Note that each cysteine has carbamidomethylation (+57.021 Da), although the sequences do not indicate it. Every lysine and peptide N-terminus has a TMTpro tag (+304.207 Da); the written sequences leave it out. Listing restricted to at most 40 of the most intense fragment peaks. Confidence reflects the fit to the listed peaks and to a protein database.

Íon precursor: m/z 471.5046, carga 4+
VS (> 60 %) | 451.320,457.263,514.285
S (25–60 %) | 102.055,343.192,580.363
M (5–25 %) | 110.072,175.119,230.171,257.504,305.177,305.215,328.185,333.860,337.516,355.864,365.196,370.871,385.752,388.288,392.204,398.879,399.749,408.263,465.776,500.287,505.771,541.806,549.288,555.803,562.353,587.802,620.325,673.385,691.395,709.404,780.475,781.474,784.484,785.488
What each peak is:
y1 +K 451.32
y2 +E 580.36
y3 +E 709.40
b4(2+) 399.75
b5(2+) +D 457.26
b5(3+) 305.18
b6(2+) +N 514.29
b6(3+) 343.19
b7(2+) +M(ox) 587.80
b7(3+) 392.20
y2-H2O 562.35
y3-H2O 691.40
b4-H2O 780.48
b6-NH3(2+) 505.77
imm E 102.06
imm H 110.07
intact tag 305.22
Hits:
- RLSHDNM(ox)EEK | 0.99
Modified residues: oxidation on M7 | Matched intensity: 67% | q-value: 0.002 | Protein match: Serine/threonine-protein phosphatase 1 regulatory subunit 10 (PPP1R10, Q96QC0) | Residues: 449-458 | Neutral mass: 1881.989 Da

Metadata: Digestion of the proteins employed trypsin. Dissociation method: HCD.